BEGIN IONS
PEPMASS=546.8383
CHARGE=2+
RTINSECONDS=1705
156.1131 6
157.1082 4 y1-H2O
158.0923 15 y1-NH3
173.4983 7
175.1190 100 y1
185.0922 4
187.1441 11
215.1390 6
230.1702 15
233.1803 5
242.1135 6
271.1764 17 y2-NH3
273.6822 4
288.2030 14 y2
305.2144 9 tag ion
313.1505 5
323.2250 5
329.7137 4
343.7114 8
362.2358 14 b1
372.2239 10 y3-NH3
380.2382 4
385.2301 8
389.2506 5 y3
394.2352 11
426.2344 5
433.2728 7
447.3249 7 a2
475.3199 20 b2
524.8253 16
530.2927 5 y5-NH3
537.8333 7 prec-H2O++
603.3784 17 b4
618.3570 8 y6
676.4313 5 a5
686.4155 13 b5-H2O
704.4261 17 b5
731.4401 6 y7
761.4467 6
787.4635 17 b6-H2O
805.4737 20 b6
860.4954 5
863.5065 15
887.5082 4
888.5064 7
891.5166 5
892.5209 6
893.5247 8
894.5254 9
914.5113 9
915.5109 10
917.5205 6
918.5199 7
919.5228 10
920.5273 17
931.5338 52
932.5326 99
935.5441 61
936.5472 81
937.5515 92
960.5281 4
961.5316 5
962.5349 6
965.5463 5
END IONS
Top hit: [+304.2071]-GLAGTTIR, probability 0.99
Monoisotopic mass: 1091.6623 Da
Backbone bonds with an ion: 6 of 7
Order taken from the database: A3-G4

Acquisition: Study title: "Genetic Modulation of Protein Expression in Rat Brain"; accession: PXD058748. The origin of the sample is Rattus norvegicus. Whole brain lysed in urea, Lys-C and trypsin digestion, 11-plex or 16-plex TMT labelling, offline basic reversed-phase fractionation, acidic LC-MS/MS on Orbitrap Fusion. For digestion, trypsin was used. MS2 spectra: HCD, acquired on Orbitrap Fusion.